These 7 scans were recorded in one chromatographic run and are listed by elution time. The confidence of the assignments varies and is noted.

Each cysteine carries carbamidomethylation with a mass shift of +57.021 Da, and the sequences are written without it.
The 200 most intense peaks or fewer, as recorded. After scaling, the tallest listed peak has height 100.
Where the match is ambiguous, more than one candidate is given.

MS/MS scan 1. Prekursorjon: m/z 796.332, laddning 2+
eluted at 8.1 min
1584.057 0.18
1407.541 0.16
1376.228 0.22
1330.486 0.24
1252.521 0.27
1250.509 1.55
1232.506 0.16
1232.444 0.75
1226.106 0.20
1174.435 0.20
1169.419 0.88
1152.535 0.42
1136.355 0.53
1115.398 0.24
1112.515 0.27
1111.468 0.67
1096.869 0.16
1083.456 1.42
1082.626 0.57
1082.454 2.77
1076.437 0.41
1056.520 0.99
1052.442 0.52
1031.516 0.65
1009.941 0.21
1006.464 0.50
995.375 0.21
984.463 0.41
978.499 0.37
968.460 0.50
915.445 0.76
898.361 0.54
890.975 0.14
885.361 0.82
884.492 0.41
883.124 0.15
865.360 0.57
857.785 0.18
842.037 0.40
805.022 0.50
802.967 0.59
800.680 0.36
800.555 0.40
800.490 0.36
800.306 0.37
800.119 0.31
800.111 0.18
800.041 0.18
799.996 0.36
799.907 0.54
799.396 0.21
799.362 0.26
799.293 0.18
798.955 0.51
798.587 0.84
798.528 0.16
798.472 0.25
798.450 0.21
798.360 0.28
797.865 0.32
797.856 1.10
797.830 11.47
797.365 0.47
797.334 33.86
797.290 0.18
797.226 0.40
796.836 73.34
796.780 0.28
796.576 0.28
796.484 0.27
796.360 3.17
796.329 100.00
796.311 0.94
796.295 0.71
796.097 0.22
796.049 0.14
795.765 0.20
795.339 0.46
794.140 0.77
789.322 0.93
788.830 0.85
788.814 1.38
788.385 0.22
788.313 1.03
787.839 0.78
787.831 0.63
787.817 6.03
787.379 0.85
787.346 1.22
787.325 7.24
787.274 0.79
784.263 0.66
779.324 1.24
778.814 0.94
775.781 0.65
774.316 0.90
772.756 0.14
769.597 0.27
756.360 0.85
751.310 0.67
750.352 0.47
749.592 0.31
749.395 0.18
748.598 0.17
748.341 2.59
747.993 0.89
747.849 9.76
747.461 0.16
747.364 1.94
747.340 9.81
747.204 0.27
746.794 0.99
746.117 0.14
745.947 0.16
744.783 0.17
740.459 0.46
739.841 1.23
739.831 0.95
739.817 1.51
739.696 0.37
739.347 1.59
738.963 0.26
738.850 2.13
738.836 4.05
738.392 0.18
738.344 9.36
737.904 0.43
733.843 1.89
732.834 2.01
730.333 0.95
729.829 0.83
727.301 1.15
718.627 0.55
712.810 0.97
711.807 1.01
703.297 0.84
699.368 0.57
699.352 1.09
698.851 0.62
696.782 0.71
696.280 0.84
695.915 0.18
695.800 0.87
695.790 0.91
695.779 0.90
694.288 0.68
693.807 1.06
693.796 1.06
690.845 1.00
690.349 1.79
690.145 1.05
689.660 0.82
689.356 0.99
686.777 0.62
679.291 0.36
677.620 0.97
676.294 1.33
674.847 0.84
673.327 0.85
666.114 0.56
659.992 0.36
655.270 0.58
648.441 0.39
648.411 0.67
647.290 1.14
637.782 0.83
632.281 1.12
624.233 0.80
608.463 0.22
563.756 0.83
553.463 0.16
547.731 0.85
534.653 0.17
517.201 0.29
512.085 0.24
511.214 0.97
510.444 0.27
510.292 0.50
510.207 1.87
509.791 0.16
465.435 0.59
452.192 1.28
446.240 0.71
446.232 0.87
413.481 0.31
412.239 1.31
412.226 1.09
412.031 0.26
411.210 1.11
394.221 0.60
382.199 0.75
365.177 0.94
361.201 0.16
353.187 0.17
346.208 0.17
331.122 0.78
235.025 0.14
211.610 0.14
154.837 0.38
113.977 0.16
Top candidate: VRSS[Phospho]PSGNTQSS[Phospho]PK
Est. probability: 70%
Alternatives: VRSS[Phospho]PSGNTQS[Phospho]SPK (prob. 10%); VRS[Phospho]SPSGNTQSS[Phospho]PK (prob. 5%); VRSS[Phospho]PSGNT[Phospho]QSSPK (prob. 5%)
Too few site-determining ions to place the modification firmly.
Ion assignments for the leading candidate: 727.301 y6, 898.361 y8, 1082.454 y10, 746.794 y13^2, 510.207 b4, 694.288 b6, 751.310 b7, 865.360 b8, 547.731 b10^2, 984.463 y10-H3PO4, 1232.444 y11-NH3, 412.226 b4-H3PO4, 676.294 b6-H2O, 1076.437 b10-H2O, 1250.509 b12-H3PO4, 1330.486 b12-H2O, 747.340 p-H3PO4^2, 787.325 p-H2O^2, 787.817 p-NH3^2, 796.329 p^2, 511.214 b4 iso1, 788.313 p-NH3^2 iso1, 788.814 p-NH3^2 iso2, 789.322 p-NH3^2 iso3, 1083.456 y10 iso1

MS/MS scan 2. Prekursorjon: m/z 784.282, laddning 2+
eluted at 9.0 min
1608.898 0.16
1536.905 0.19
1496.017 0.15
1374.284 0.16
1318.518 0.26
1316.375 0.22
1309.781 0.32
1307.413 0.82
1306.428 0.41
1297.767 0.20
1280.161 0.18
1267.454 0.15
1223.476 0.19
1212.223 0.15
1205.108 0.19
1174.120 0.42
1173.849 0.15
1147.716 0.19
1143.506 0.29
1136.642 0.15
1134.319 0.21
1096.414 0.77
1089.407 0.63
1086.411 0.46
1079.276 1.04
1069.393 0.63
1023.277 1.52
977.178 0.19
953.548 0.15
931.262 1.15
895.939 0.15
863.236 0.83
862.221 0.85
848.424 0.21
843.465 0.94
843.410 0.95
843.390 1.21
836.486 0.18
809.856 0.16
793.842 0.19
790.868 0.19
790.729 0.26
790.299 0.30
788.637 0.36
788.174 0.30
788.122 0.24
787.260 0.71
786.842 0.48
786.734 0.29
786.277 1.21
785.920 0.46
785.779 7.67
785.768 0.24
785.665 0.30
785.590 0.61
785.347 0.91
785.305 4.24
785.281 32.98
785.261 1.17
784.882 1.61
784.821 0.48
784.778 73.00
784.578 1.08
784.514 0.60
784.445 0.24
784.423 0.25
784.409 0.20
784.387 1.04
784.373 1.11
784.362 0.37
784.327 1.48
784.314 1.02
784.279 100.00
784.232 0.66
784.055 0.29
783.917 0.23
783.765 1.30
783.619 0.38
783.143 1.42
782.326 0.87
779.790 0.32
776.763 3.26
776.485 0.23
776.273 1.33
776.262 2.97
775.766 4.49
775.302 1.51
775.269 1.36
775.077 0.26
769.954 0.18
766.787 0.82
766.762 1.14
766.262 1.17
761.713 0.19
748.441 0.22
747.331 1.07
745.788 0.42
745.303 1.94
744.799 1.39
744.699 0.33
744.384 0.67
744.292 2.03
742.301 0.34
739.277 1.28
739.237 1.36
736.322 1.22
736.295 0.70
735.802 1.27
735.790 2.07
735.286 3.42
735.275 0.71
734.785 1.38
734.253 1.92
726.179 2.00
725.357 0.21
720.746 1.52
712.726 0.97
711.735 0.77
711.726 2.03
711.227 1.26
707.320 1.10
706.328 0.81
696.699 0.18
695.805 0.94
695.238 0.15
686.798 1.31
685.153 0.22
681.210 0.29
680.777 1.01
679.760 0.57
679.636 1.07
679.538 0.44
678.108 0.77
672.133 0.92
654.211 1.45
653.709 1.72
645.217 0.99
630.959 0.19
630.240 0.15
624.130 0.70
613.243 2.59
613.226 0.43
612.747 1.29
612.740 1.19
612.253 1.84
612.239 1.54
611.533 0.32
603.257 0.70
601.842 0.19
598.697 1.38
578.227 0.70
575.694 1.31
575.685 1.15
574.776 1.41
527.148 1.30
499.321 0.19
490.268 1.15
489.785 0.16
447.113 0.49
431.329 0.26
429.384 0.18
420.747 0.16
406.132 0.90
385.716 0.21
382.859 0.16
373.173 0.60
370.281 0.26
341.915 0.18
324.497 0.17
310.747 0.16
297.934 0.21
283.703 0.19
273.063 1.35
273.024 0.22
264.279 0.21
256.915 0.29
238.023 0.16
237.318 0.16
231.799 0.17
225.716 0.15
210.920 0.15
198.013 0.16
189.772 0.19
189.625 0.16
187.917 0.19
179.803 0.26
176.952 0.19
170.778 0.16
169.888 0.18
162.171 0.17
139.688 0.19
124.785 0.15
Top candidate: TY[Phospho]HY[Phospho]HCGVQDK
Est. probability: 95%
Modifications: phosphorylation on Y2 and phosphorylation on Y4
Matched intensity: 39%
Ion assignments: 706.328 y6, 843.390 y7, 1086.411 y8, 1223.476 y9, 612.239 y9^2, 862.221 b5, 1079.276 b7, 1306.428 b9, 653.709 b9^2, 711.227 b10^2, 373.173 y3-NH3, 1069.393 y8-NH3, 735.286 p-H3PO4^2, 775.269 p-H2O^2, 775.766 p-NH3^2, 784.279 p^2, 624.130 internal Y[Phospho]HY[Phospho], 612.740 y9^2 iso1, 654.211 b9^2 iso1, 711.726 b10^2 iso1, 711.735 b10^2 iso1, 735.790 p-H3PO4^2 iso1, 736.295 p-H3PO4^2 iso2, 776.262 p-NH3^2 iso1, 776.273 p-NH3^2 iso1, 776.763 p-NH3^2 iso2

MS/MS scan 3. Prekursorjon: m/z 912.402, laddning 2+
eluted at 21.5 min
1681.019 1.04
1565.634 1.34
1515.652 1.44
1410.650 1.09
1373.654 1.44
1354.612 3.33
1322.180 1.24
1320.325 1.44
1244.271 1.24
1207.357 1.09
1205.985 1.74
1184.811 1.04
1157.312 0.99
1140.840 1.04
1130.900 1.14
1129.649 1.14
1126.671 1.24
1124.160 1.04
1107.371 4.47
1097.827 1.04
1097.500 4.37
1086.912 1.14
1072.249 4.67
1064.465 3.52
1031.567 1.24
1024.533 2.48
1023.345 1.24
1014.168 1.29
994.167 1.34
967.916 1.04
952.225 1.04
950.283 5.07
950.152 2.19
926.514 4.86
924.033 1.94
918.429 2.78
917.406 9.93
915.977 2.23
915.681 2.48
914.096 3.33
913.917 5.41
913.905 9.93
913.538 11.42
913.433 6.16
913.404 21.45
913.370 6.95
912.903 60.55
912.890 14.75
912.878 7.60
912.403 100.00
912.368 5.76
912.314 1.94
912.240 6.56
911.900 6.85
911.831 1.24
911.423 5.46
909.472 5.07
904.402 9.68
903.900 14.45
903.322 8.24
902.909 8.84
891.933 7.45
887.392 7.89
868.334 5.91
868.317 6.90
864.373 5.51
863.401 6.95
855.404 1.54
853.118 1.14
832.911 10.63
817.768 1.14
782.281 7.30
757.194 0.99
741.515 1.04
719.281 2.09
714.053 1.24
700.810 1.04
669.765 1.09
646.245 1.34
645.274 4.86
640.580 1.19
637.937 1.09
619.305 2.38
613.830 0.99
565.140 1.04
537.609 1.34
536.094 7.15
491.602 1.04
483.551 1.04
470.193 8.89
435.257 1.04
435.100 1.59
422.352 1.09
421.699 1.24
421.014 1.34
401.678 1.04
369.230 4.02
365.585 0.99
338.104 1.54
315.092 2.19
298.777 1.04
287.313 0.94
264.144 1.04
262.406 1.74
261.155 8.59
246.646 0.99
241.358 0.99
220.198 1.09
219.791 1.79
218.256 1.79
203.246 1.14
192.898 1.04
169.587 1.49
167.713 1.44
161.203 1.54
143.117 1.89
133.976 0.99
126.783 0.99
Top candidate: NPEEY[Phospho]QGTLNSHLNK
Est. probability: 55%
Alternatives: another sequence or form (prob. 45%)
Ion assignments: 261.155 y2, 926.514 y8, 1354.612 y11, 470.193 b4, 909.472 y8-NH3, 863.401 p-H3PO4^2, 903.900 p-NH3^2, 912.403 p^2, 904.402 p-NH3^2 iso1, 912.903 p^2 iso1, 913.404 p^2 iso2, 913.905 p^2 iso3

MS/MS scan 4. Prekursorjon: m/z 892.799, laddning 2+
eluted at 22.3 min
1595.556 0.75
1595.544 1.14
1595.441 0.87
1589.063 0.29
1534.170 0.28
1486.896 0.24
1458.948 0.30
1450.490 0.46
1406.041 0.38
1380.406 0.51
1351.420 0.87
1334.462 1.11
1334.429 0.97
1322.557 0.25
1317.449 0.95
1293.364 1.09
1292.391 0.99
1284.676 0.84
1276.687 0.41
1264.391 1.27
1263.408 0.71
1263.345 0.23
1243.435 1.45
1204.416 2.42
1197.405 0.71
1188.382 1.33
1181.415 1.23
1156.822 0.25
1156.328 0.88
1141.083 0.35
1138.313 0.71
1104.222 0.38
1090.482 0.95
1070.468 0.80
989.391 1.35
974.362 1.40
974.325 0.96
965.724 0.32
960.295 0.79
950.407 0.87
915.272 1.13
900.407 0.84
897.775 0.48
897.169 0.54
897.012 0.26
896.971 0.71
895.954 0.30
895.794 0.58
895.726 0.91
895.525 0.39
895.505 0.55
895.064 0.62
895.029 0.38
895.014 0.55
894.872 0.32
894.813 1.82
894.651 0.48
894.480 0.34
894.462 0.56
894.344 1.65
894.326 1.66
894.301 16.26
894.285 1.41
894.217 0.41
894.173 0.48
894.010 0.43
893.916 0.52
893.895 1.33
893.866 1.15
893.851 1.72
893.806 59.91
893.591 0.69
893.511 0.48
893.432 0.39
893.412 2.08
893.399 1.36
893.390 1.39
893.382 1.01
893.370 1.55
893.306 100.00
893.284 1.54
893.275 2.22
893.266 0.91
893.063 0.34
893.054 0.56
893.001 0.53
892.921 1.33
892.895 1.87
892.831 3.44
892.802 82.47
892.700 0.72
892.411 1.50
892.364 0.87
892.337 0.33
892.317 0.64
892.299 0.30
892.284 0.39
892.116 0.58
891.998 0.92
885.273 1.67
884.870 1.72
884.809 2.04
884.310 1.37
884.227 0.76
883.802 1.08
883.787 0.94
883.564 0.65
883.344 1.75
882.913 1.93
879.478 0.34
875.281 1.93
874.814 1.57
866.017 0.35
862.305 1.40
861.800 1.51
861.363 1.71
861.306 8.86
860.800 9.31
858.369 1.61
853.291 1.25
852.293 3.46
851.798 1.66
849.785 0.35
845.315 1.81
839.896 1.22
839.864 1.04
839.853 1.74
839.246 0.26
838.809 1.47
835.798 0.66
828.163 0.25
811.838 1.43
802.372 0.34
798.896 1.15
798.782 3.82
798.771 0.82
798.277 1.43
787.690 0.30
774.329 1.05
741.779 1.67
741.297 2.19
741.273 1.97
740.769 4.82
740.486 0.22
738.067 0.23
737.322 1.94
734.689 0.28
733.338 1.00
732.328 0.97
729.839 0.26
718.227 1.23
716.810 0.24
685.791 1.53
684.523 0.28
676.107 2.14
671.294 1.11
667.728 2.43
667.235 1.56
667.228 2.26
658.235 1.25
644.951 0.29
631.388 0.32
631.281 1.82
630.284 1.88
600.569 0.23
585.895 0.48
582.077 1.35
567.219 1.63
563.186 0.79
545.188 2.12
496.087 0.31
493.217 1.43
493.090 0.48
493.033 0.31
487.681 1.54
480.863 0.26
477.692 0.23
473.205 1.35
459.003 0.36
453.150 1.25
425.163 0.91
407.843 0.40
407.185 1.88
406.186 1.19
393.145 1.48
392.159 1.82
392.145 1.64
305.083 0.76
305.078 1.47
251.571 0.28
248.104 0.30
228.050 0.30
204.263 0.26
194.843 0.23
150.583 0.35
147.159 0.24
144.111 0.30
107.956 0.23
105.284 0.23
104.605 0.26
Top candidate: [Acetyl]-M[Oxidation]DFEDDY[Phospho]THSACR
Est. probability: 98%
Modifications: acetylation on the N-terminus, oxidation on M1 and phosphorylation on Y7
Matched intensity: 30%
Ion assignments: 406.186 y3, 493.217 y4, 630.284 y5, 974.362 y7, 487.681 y7^2, 545.188 y8^2, 1204.416 y9, 667.228 y10^2, 740.769 y11^2, 1595.544 y12, 798.277 y12^2, 305.078 b2, 1292.391 b9, 658.235 y10-H2O^2, 563.186 b4-H2O, 1264.391 a9, 860.800 p-CH4SO^2, 883.802 p-H2O^2, 892.802 p^2, 667.728 y10^2 iso1, 741.273 y11^2 iso1, 741.779 y11^2 iso2, 861.306 p-CH4SO^2 iso1, 861.800 p-CH4SO^2 iso2, 862.305 p-CH4SO^2 iso3, 884.310 p-H2O^2 iso1, 884.809 p-H2O^2 iso2

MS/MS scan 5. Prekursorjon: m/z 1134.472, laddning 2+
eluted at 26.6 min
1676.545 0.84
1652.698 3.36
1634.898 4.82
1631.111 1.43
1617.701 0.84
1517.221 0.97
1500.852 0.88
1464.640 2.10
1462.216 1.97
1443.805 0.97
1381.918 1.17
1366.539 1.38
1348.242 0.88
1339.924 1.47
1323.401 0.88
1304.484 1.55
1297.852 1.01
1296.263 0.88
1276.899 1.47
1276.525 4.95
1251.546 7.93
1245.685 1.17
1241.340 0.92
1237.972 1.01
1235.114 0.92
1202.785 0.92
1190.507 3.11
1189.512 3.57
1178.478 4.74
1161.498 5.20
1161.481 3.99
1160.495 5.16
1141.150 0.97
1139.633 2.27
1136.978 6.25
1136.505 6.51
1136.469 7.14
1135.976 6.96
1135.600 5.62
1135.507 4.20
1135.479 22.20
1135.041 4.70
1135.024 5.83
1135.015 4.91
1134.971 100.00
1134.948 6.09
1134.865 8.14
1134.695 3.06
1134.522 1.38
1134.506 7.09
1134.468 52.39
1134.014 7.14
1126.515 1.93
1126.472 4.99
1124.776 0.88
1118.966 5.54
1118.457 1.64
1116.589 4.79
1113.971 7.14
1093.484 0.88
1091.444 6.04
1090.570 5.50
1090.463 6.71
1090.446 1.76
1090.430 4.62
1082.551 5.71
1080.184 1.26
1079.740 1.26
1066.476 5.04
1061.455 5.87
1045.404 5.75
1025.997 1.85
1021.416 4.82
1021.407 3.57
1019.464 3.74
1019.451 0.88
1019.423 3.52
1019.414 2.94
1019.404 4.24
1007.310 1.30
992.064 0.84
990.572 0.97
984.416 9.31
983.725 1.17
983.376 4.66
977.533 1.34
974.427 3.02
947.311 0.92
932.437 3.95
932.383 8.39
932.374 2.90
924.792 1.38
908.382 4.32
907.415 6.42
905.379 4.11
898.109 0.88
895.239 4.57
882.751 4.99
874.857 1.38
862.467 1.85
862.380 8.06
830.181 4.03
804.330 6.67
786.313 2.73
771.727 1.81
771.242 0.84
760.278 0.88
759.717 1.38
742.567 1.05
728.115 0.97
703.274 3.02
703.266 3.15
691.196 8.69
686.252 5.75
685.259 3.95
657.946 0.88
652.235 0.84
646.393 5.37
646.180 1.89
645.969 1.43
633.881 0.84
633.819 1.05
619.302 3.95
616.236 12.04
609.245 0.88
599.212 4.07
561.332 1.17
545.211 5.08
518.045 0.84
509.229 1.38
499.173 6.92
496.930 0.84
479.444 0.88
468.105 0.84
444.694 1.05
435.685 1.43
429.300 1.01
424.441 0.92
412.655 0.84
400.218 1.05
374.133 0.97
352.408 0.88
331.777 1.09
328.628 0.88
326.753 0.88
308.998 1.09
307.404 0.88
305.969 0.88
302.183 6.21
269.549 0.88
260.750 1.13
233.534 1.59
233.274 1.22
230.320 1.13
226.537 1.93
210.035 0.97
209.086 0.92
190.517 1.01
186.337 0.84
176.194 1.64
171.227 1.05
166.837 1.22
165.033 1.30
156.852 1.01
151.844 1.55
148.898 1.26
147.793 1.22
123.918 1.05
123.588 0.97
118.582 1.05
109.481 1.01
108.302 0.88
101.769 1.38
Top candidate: DWENASTTSSVASGTEY[Phospho]TGPK
Est. probability: 99%
Modifications: phosphorylation on Y17
Matched intensity: 21%
Ion assignments: 932.374 y8, 1019.404 y9, 1090.446 y10, 1189.512 y11, 1276.525 y12, 1464.640 y14, 1652.698 y16, 862.380 y17^2, 616.236 b5, 703.266 b6, 905.379 b8, 1178.478 b11, 599.212 b5-NH3, 685.259 b6-H2O, 686.252 b6-NH3, 786.313 b7-H2O, 1160.495 b11-H2O, 1161.481 b11-NH3, 1134.468 p^2, 1161.498 b11-H2O iso1, 1190.507 y11 iso1

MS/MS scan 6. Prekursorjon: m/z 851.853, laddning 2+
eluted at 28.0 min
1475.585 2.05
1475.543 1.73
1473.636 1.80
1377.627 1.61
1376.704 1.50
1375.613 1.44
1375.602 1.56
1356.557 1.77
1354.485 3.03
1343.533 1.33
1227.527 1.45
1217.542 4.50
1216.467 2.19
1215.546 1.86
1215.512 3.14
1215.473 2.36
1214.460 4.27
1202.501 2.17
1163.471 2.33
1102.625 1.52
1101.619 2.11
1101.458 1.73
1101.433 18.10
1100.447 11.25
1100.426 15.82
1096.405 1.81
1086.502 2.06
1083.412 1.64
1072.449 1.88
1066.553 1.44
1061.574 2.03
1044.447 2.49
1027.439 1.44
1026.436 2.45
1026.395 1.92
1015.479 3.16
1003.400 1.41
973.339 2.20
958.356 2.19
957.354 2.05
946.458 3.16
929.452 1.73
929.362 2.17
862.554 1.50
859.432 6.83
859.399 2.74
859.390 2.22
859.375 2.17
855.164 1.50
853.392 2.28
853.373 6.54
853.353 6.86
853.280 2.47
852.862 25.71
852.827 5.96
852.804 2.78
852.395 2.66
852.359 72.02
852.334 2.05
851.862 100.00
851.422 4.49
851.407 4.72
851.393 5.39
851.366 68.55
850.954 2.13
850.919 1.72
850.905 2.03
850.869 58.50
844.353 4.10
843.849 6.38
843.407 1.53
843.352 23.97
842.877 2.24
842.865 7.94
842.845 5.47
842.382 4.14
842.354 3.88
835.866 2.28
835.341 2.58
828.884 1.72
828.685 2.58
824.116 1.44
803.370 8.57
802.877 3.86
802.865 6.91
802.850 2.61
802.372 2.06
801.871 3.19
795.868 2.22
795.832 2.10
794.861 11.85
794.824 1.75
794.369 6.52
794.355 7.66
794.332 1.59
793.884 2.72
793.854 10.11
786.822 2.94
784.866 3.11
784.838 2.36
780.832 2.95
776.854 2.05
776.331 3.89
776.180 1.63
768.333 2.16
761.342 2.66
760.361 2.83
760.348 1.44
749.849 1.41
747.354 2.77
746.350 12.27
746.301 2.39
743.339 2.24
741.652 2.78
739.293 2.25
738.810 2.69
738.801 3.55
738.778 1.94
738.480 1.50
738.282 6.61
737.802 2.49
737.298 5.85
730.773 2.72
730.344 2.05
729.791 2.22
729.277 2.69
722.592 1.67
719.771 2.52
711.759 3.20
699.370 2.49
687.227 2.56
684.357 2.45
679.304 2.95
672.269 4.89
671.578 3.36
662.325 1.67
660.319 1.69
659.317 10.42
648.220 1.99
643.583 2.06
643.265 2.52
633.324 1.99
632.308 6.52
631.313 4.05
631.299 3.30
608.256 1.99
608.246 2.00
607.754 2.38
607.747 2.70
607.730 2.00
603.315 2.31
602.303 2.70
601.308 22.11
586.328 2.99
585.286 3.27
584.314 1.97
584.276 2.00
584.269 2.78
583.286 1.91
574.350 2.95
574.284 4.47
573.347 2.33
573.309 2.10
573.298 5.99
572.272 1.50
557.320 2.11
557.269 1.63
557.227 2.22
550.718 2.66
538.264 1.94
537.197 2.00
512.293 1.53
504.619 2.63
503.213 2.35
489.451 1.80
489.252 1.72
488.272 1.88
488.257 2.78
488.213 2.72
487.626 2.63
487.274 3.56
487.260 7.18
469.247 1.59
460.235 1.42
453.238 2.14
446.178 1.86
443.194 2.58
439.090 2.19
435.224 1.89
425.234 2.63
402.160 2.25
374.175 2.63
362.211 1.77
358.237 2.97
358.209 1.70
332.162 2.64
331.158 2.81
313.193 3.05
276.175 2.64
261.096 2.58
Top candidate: TQTGDSS[Phospho]SISSFSYR
Est. probability: 65%
Alternatives: TQTGDS[Phospho]SSISSFSYR (prob. 20%); TQTGDSSS[Phospho]ISSFSYR (prob. 15%)
Too few site-determining ions to place the modification firmly.
Ion assignments for the leading candidate: 659.317 y5, 746.350 y6, 859.432 y7, 946.458 y8, 557.227 y9^2, 737.298 y13^2, 331.158 b3, 503.213 b5, 957.354 b9, 929.452 y8-NH3, 1015.479 y9-H3PO4, 1217.542 y11-H3PO4, 1375.613 y13-H3PO4, 746.301 b8-H3PO4, 859.375 b9-H3PO4, 1026.395 b10-H2O, 929.362 a9, 802.865 p-H3PO4^2, 842.845 p-H2O^2, 843.352 p-NH3^2, 402.160 internal QTGD, 435.224 internal ISSF, 660.319 y5 iso1, 737.802 y13^2 iso1, 747.354 y6 iso1, 803.370 p-H3PO4^2 iso1, 843.849 p-NH3^2 iso1, 844.353 p-NH3^2 iso2, 958.356 b9 iso1

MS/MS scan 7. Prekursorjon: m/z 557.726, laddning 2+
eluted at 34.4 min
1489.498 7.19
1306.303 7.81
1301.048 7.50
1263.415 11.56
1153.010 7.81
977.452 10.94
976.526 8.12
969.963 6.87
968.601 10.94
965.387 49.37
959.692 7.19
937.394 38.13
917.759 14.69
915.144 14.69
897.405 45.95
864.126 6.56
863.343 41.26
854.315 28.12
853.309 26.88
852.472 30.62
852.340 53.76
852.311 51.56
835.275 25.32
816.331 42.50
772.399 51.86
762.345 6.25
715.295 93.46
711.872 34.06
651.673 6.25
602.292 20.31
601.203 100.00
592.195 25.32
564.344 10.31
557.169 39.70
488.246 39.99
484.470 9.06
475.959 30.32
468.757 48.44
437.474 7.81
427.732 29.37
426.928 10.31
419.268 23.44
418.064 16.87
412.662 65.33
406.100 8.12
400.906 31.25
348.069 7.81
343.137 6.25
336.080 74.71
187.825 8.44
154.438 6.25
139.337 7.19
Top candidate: NHPY[Phospho]PYLM
Est. probability: 90%
Modifications: phosphorylation on Y4
Matched intensity: 21%
Ion assignments: 863.343 y6, 592.195 b4, 852.311 b6, 965.387 b7, 835.275 b6-NH3, 937.394 a7, 853.309 b6 iso1, 854.315 b6 iso2

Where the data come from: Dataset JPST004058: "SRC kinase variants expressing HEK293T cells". The origin of the sample is Homo sapiens. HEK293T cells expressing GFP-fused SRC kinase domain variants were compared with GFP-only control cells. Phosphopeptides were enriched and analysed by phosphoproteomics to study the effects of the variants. Sample details: strain: HEK293T; material: cell lysate; extract: TiO2 phosphopeptide enrichment. For digestion, trypsin was used.